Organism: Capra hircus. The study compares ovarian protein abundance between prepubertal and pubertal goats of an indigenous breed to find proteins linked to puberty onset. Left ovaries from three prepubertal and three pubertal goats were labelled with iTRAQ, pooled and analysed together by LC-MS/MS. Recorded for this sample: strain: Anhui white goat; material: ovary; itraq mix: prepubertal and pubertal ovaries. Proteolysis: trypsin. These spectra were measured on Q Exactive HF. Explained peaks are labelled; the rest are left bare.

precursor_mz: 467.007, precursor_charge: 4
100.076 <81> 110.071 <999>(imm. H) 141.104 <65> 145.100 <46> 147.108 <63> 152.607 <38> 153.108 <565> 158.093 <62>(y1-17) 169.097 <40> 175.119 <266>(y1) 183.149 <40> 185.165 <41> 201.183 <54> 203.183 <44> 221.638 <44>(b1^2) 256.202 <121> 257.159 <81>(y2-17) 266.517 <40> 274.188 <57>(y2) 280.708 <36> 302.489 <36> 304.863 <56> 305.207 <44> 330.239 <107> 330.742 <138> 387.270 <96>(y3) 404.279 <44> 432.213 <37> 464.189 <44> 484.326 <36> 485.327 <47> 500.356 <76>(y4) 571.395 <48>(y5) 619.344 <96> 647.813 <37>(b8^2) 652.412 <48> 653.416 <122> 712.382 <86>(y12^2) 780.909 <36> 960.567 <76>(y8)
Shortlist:
1. [+304.2054]-HGE[+57.0215]YGFQNALIVR (confidence 0.50)
2. [+304.2054]-H[+57.0215]GEYGFQNALIVR (confidence 0.15)
3. other (confidence 0.35)
The doubt is over which residue is modified.